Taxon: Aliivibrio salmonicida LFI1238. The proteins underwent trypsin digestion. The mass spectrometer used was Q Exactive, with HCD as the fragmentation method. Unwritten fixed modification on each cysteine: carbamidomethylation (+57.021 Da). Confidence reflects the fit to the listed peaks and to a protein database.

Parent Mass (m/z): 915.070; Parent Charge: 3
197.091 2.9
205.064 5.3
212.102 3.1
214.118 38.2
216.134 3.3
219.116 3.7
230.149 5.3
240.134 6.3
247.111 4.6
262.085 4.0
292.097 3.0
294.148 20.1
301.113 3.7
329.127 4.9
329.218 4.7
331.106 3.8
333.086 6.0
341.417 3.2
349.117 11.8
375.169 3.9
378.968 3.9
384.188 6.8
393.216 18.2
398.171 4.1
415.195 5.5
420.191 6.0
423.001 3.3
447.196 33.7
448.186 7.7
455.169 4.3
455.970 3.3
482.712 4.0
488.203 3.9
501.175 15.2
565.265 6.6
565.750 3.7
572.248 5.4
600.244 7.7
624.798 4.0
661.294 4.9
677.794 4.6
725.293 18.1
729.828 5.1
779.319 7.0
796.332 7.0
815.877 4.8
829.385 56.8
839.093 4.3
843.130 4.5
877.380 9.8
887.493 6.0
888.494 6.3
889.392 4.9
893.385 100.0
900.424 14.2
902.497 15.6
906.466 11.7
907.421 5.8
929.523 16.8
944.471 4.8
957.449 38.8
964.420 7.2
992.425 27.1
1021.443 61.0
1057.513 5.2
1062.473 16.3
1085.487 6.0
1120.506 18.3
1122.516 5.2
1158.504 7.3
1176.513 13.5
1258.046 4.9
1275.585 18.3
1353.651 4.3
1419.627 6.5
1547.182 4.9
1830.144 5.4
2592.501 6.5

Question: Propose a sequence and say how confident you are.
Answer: NVGSFEKDDPSVGSGM[Oxidation]VGAPACGDVM[Oxidation]K (confidence 99%)

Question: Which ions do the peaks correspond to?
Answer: 197.091 -> b(2)-NH3; 205.064 -> internal-GM[Oxidation]; 214.118 -> b(2); 219.116 -> internal-M[Oxidation]V-CO; 230.149 -> y(2)-CH4SO; 240.134 -> internal-APA; 247.111 -> internal-M[Oxidation]V; 292.097 -> internal-SGM[Oxidation]; 294.148 -> y(2); 329.127 -> internal-PAC; 329.218 -> y(3)-CH4SO; 333.086 -> internal-CGD; 349.117 -> internal-GSGM[Oxidation]; 375.169 -> internal-M[Oxidation]VGA; 393.216 -> y(3); 415.195 -> y(8)-CH4SO^2; 447.196 -> y(8)^2; 482.712 -> y(9)^2; 488.203 -> b(9)-NH3^2; 501.175 -> internal-PACGD; 565.265 -> y(5); 600.244 -> internal-PACGDV; 661.294 -> y(6)-CH4SO; 725.293 -> y(6); 729.828 -> b(15)-H2O^2; 796.332 -> y(7); 829.385 -> y(8)-CH4SO; 893.385 -> y(8); 900.424 -> y(9)-CH4SO; 957.449 -> y(10)-CH4SO; 964.420 -> y(9); 992.425 -> b(9); 1021.443 -> y(10); 1120.506 -> y(11); 1158.504 -> b(11)-H2O; 1176.513 -> b(11); 1275.585 -> b(12); 1419.627 -> b(14)

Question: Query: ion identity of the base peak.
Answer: For m/z 893.385, the assignment is y(8): the last 8 residues (PACGDVMK), charge 1+.

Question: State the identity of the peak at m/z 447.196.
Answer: It is y(8)^2 at m/z 447.196: the last 8 residues (PACGDVMK), charge 2+.

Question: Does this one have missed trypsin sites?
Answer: n = 1; after K7.